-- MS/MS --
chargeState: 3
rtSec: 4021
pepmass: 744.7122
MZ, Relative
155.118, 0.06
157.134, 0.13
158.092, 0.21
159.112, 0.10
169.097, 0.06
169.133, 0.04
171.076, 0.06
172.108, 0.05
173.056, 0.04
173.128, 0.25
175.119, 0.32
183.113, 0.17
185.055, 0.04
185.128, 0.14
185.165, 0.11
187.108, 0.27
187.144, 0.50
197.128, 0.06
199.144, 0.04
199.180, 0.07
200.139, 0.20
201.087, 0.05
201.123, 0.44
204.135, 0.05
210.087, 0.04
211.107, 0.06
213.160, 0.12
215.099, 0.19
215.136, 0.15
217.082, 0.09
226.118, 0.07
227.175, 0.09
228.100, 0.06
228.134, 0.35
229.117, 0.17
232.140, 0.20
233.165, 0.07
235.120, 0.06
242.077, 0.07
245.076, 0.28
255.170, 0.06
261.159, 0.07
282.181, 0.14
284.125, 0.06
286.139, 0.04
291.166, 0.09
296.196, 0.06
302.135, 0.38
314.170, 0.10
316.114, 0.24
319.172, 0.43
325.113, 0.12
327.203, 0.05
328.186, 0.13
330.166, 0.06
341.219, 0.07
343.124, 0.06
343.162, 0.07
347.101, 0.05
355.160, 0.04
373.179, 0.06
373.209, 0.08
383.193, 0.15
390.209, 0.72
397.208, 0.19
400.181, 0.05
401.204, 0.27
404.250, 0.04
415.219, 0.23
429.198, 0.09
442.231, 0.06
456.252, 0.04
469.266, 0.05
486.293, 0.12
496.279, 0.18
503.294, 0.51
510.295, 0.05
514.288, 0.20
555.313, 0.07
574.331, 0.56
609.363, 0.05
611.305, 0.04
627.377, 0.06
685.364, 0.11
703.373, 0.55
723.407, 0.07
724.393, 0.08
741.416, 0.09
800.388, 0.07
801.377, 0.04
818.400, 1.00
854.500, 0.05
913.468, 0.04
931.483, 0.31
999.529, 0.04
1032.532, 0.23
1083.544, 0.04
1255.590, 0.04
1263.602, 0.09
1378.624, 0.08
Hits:
* ISVDVLNLDGC[Propionamide]TIDEALASGR (0.75)
Measured neutral mass: 2231.115 Da
Assigned peaks:
* 157.134 = int. AL-CO
* 158.092 = y1-NH3
* 159.112 = int. SV-CO
* 169.097 = int. SV-H2O
* 173.056 = int. DG
* 173.128 = a2
* 175.119 = y1
* 183.113 = b2-H2O
* 185.128 = int. AL
* 185.165 = int. VL-CO
* 187.108 = int. SV
* 200.139 = int. LN-CO
* 201.087 = int. EA
* 201.123 = b2
* 213.160 = int. VL
* 217.082 = int. DE-CO
* 228.134 = int. LN
* 229.117 = int. LD
* 232.140 = y2
* 245.076 = int. DE
* 282.181 = b3-H2O
* 284.125 = int. SVD-H2O
* 286.139 = int. LDG
* 302.135 = int. SVD
* 314.170 = int. VDV
* 316.114 = int. DEA
* 319.172 = y3
* 327.203 = int. VLN
* 328.186 = int. DVL
* 330.166 = int. TID
* 341.219 = int. LNL
* 343.162 = int. NLD
* 347.101 = int. DGC[Propionamide]
* 373.179 = y4-NH3
* 390.209 = y4
* 397.208 = b4-H2O
* 400.181 = int. NLDG
* 401.204 = int. SVDV
* 415.219 = b4
* 429.198 = int. IDEA
* 442.231 = int. DVLN
* 486.293 = a5
* 496.279 = b5-H2O
* 503.294 = y5
* 514.288 = b5
* 574.331 = y6
* 609.363 = b6-H2O
* 627.377 = b6
* 685.364 = y7-H2O
* 703.373 = y7
* 723.407 = b7-H2O
* 724.393 = b7-NH3
* 741.416 = b7
* 800.388 = y8-H2O
* 801.377 = y8-NH3
* 818.400 = y8
* 854.500 = b8
* 913.468 = y9-H2O
* 931.483 = y9
* 1032.532 = y10
* 1263.602 = y12
* 1378.624 = y13

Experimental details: Proteolysis: trypsin. The fragments were produced by HCD.